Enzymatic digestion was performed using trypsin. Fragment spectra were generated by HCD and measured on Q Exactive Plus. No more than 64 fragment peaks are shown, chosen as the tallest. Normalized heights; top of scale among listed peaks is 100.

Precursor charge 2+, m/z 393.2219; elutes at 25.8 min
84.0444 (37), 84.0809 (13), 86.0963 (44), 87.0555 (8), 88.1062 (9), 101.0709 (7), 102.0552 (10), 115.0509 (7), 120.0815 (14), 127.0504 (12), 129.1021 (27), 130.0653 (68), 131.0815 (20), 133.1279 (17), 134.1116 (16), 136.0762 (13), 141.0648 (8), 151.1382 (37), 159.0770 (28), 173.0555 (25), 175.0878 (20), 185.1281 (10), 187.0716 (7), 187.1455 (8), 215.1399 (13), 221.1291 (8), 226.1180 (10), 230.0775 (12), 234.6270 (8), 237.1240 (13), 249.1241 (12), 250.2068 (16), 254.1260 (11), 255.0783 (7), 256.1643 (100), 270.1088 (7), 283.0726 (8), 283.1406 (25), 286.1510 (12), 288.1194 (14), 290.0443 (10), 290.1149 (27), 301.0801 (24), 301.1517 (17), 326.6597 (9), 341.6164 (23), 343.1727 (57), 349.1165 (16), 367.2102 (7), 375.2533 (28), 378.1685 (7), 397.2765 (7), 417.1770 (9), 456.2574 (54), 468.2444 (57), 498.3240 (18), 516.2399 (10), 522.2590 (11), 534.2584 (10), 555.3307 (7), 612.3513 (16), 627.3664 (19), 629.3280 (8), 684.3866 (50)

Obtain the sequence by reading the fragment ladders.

For precursor m/z 393.2219 and charge 2+: neutral mass 784.429 Da.

y fragments, read from the C-terminus, starting with one water and one proton (19.018):
y1 151.1382: +132.1204 = K(+4.03)
y2 250.2068: +99.0686 = V
y3 397.2765: +147.0697 = F
y4 498.3240: +101.0475 = T
y5 627.3664: +129.0424 = E
y6 684.3866: +57.0202 = G
Subtract the last y ion from the whole peptide (MH+): 101.05 = T

b ions read from the N-terminal end; the starting point is a proton (1.007):
b2 159.0770: +158.0697 = perhaps A + S, or G + T (order unknown)
b3 288.1194: +129.0424 = E

This spectrum was matched to TGETFVK(+4.03), which has a computed mass of 784.427 Da.

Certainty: 0.99
Assignments: 84.0444: imm E-H2O; 102.0552: imm E; 120.0815: imm F; 131.0815: a2+; 133.1279: y1-H2O+; 134.1116: y1-NH3+; 141.0648: b2-H2O+; 151.1382: y1+; 159.0770: b2+; 250.2068: y2+; 270.1088: b3-H2O+; 288.1194: b3+; 378.1685: int. ETF; 397.2765: y3+; 498.3240: y4+; 627.3664: y5+; 684.3866: y6+